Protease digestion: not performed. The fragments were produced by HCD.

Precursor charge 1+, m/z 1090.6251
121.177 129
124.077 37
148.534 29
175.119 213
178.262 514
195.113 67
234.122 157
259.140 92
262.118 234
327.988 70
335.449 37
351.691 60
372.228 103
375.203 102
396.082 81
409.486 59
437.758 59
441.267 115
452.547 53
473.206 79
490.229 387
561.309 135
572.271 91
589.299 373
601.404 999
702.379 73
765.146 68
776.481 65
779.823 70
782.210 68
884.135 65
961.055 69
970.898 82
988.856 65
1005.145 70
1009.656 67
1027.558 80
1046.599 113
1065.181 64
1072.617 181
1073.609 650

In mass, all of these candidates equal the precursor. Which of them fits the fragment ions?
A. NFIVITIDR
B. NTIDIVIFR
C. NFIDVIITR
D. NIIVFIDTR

C - NFIDVIITR. A count of matched b and y ions gives 3 for A, 1 for B, 7 for C and 1 for D.

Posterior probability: 99%
Assigned peaks: 175.119 = y1, 234.122 = a2, 262.118 = b2, 375.203 = b3, 441.267 = IDVI internal, 473.206 = b4-NH3, 490.229 = b4, 572.271 = b5-NH3, 589.299 = b5, 601.404 = y5, 702.379 = b6, 1072.617 = parent-H2O, 1073.609 = parent-NH3